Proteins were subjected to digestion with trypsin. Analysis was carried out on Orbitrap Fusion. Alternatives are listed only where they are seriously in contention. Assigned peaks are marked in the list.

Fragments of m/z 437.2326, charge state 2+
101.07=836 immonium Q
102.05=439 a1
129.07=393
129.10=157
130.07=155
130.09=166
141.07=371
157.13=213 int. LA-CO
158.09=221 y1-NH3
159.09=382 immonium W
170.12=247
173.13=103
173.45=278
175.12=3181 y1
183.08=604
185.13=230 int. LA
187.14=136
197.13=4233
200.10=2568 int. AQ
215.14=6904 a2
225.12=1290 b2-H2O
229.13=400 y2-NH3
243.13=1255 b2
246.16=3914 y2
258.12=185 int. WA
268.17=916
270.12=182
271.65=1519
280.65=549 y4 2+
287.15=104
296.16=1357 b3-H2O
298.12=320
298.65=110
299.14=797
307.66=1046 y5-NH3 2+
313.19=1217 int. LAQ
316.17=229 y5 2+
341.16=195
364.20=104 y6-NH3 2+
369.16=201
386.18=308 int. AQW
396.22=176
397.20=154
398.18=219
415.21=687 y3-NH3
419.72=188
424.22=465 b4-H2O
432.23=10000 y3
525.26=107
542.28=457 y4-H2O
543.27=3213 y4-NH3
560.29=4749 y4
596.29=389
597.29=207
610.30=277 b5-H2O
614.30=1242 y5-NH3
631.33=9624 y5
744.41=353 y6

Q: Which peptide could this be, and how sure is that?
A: ELAQWAR
Confidence in the match: 0.99

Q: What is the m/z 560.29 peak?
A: m/z 560.29 = y4; the last 4 residues (QWAR), charge 1+.

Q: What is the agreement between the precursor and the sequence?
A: The deviation from the calculated m/z of 437.2325 is +0.2 ppm.